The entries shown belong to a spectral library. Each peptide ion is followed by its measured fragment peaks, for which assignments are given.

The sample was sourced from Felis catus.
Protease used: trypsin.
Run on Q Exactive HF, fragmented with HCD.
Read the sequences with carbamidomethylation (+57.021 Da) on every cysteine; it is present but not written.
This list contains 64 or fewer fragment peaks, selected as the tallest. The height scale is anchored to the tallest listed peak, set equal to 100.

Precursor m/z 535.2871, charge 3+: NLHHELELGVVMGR
112.088 7 immonium R-NH3
120.081 35
129.103 42 internal GV-CO
130.087 7
136.076 24
141.102 10
147.113 12
155.118 10
157.097 10 internal GV
158.092 16 y1-NH3
159.091 10
171.113 7 internal LG
171.148 8
173.092 6
175.119 39 y1
183.113 8
185.092 6
197.129 9
200.139 27 a2
201.123 11
203.121 10
209.104 21
215.113 16 y2-NH3
215.139 7
232.141 20 y2
256.166 15 internal GVV
258.098 6
267.109 11 internal HE
275.125 20 internal HH
302.155 7
316.151 21 b5^2
346.154 19 y3-NH3
347.185 9 b3-H2O
358.695 15
362.184 6 internal HEL-H2O
363.181 52 y3
365.193 20 b3
372.693 19 b6^2
380.193 6 internal HEL
385.195 6
386.157 8 internal HHE-H2O
404.169 8 internal HHE
423.217 7
437.214 20 b7^2
445.223 6 y4-NH3
462.250 89 y4
474.259 7 a4
497.757 9
502.253 18 b4
509.238 8 internal HELE
517.244 11
522.265 7 b9^2
527.236 6
561.319 24 y5
614.269 5 b5-NH3
618.340 100 y6
631.295 37 b5
632.307 11
646.292 8
731.425 30 y7
744.381 19 b6
860.468 10 y8
873.420 26 b7
1043.528 11 b9
Probability correct: 0.99